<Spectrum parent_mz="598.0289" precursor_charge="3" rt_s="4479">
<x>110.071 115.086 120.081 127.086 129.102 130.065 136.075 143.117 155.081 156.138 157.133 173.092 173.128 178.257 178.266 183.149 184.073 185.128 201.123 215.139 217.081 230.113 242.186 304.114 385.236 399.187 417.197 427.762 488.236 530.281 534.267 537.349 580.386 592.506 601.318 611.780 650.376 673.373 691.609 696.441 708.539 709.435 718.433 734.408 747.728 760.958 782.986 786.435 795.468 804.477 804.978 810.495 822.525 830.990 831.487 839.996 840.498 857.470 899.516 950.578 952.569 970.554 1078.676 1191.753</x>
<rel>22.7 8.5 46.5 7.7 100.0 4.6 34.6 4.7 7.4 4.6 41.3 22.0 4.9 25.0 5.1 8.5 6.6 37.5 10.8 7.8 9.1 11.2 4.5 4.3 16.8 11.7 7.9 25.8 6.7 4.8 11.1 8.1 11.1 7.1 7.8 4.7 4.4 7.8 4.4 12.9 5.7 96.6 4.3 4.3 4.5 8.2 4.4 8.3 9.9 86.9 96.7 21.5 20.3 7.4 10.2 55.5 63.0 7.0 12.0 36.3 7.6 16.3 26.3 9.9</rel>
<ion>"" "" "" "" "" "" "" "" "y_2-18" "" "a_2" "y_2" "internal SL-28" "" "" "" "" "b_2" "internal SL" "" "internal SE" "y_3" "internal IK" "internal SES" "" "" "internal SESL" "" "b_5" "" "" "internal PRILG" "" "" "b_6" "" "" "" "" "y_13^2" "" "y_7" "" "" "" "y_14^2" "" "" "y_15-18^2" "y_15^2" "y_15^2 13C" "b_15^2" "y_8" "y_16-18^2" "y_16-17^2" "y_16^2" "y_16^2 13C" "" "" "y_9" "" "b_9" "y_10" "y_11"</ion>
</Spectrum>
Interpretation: LASESLIKQIPRILGPG
Certainty: 0.99
PTMs: none
Elemental formula: C81H142N22O23
Mass error: +1.7 ppm
Share of listed intensity explained: 63%
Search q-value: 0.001
From protein: Large ribosomal subunit protein uL1 (RPL10A, P62906)
Species: Homo sapiens
Neutral mass: 1791.065 Da

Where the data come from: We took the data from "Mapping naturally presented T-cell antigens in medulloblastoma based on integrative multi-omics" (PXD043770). The sample was prepared from Homo sapiens. Sample conditions: material: brain tumor tissue; clinical group: medulloblastoma; extract: HLA class II immunoprecipitation (Tü39 and L243). No digest: the peptides were measured without adding a protease. Fragmentation: HCD; instrument: Orbitrap Fusion Lumos.